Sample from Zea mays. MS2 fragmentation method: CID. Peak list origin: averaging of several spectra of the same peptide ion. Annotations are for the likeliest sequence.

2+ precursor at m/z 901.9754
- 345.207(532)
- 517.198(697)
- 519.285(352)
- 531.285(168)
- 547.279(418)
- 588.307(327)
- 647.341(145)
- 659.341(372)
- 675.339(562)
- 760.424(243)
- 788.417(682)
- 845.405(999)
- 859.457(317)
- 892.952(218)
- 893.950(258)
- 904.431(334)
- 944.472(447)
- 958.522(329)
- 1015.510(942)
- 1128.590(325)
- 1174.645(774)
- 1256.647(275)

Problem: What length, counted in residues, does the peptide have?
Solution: 18 residues in total.

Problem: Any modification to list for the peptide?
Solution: None.

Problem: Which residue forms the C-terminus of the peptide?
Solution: Residue: lysine (K).

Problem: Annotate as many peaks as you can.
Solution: 345.207 (y3), 531.285 (y4), 588.307 (y5), 659.341 (y6), 845.405 (y8), 944.472 (y9), 1015.510 (y10), 1128.590 (y11), 1256.647 (y12), 547.279 (b6), 675.339 (b7), 788.417 (b8), 859.457 (b9), 958.522 (b10), 519.285 (a6), 647.341 (a7), 760.424 (a8), 892.952 (precursor-H2O++)

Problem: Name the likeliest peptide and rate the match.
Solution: LGYGGVQIAVGEAGWPTK
How sure: 99%

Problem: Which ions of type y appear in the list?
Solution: y3, y4, y5, y6, y8, y9, y10, y11 and y12.